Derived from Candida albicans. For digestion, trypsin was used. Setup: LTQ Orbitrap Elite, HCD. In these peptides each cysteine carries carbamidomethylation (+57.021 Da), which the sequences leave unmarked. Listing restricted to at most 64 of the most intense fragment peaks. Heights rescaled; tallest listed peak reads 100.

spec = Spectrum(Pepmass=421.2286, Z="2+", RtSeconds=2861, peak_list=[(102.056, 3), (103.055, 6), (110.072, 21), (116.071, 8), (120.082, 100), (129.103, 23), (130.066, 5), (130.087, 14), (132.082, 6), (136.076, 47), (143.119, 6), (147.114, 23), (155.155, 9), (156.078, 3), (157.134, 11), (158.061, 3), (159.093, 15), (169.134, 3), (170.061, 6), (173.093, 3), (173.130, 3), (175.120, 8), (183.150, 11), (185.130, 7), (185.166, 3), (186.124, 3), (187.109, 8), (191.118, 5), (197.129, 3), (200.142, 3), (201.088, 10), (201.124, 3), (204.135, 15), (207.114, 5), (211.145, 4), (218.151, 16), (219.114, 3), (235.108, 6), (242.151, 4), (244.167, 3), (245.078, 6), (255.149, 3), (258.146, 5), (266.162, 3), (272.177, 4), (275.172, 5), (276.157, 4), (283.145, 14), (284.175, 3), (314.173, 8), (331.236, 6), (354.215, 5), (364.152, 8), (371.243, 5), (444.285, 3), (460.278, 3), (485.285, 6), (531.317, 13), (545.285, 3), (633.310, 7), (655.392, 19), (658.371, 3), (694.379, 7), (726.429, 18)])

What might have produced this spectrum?
FYAEIAK (very strong)

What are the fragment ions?
102.056 → immonium E
120.082 → immonium F
129.103 → y1-18
130.087 → y1-17
136.076 → immonium Y
147.114 → y1
157.134 → int. IA-28
173.093 → int. AE-28
185.130 → int. IA
200.142 → y2-18
201.088 → int. AE
201.124 → y2-17
207.114 → int. YA-28
218.151 → y2
235.108 → int. YA
266.162 → y5(2+)
283.145 → a2
314.173 → int. AEI
331.236 → y3
364.152 → int. YAE
460.278 → y4
531.317 → y5
694.379 → y6

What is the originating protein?
Uncharacterized protein (CAALFM_C104460CA, Q59RC4), residues 82 to 88.

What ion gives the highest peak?
The peak at m/z 120.082 is the ion immonium F, which here means the immonium ion of phenylalanine.